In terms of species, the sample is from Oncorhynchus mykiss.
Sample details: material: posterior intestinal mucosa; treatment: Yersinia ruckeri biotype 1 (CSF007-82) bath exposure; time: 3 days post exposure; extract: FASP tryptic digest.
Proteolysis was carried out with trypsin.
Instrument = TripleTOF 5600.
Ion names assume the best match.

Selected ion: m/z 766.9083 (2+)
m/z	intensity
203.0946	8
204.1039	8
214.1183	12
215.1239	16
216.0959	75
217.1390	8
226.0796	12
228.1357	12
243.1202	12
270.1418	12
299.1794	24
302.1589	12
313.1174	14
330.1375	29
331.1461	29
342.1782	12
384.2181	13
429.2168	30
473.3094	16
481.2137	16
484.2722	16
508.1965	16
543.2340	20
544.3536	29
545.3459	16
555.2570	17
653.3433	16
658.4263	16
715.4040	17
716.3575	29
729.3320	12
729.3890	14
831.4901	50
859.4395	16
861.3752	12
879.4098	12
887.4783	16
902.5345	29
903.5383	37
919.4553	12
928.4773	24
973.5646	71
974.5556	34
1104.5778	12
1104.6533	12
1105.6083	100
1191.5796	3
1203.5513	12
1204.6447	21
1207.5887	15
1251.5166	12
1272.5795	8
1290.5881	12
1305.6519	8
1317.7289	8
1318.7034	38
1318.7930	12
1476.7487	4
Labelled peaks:
ion	m/z
b2	216.10
b3-17	313.12
b3	330.14
int(QNV)	342.18
b4	429.22
y4	473.31
b5-17	543.23
y5	544.35
y8	831.49
y9	902.53
y10	973.56
y13	1317.73
Candidates:
1. SQNVMAASSIANIVK | confident, 99%
Modifications: none
Molecular formula: C64H113N19O22S
Theoretical neutral mass: 1531.8028 Da
Intensity explained: 32%
From protein: T-complex protein 1 subunit alpha (tcp1, A0A060Y028)
Protein positions: 22-36